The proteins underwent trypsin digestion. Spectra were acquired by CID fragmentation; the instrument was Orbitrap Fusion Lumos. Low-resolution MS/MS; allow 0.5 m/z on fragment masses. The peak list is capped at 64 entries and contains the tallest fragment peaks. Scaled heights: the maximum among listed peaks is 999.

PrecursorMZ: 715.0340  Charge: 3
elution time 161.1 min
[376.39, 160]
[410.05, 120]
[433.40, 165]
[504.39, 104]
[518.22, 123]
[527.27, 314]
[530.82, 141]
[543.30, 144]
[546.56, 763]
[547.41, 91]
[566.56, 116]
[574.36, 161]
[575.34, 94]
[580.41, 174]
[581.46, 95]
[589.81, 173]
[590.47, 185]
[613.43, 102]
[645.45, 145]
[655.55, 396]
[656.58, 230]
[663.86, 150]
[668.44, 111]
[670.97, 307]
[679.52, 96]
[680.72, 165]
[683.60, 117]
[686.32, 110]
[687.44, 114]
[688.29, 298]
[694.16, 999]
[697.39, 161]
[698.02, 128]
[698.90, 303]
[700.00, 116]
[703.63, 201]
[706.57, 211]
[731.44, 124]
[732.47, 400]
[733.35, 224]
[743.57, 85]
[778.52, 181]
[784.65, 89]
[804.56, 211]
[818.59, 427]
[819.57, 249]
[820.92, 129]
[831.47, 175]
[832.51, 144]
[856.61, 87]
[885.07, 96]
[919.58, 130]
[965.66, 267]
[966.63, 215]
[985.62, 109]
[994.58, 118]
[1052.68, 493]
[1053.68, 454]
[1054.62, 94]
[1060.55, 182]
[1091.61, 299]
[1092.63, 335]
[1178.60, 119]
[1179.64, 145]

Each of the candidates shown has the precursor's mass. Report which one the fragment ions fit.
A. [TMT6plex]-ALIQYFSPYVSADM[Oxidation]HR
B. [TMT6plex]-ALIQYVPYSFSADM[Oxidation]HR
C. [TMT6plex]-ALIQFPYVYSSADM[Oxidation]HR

A, i.e. [TMT6plex]-ALIQYFSPYVSADM[Oxidation]HR. In terms of matched b and y ions, the counts are 14 for A, 8 for B and 8 for C.

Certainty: firm, 99%
Explained peaks: y4 = 574.36, y5 = 645.45, y6 = 732.47, y7 = 831.47, y8 = 994.58, y9 = 1091.61, y9(2+) = 546.56, y10 = 1178.60, y10(2+) = 589.81, b4 = 655.55, b5 = 818.59, b6 = 965.66, b7 = 1052.68, b10(2+) = 706.57, b8-H2O(2+) = 566.56, y6 M+1 = 733.35, b5 M+1 = 819.57